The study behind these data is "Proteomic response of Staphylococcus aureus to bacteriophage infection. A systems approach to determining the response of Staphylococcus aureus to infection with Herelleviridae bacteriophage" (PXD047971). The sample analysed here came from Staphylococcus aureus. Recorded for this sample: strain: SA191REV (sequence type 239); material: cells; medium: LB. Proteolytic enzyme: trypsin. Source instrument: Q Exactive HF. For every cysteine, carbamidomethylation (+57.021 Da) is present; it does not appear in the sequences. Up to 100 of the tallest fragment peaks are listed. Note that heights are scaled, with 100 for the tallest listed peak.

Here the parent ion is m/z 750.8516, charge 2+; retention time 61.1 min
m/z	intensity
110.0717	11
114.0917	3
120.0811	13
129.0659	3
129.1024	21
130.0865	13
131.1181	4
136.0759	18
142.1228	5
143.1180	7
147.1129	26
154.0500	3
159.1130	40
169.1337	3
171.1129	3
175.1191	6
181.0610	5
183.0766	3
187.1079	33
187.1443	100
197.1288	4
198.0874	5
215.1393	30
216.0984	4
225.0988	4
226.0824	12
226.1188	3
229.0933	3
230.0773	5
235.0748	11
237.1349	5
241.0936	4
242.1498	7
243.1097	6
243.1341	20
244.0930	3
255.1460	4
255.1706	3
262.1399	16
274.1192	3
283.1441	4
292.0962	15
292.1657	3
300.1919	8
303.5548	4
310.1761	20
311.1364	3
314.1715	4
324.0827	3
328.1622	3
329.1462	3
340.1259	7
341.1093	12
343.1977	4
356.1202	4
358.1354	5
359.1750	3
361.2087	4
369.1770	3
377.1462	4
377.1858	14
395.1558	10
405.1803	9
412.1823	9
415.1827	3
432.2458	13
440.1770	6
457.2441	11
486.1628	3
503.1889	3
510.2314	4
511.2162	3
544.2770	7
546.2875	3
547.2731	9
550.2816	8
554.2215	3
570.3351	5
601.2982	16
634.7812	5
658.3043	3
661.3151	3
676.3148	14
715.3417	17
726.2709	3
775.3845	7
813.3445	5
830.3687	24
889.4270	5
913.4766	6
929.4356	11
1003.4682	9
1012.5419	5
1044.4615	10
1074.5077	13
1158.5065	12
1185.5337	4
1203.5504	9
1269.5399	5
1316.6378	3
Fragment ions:
m/z 120.0811: imm. F
m/z 129.1024: y1-H2O
m/z 130.0865: y1-NH3
m/z 136.0759: imm. Y
m/z 147.1129: y1
m/z 187.1443: a2
m/z 197.1288: b2-H2O
m/z 215.1393: b2
m/z 292.1657: y2-H2O
m/z 310.1761: y2
m/z 329.1462: internal NDV
m/z 343.1977: b3
m/z 358.1354: internal QND
m/z 457.2441: b4
m/z 544.2770: y4
m/z 601.2982: y5
m/z 634.7812: y11-H2O²⁺
m/z 715.3417: y6
m/z 813.3445: y7-NH3
m/z 830.3687: y7
m/z 929.4356: y8
m/z 1044.4615: b10
m/z 1158.5065: y10
m/z 1269.5399: y11-NH3
Best hit: TLQNDVDNGSFYK
Confidence: 0.99
Modified residues: none
Molecular formula: C65H97N17O24
Error: -0.4 ppm
Explained intensity: 43%
Neutral mass: 1499.689 Da
Order not shown by the fragments: T1-L2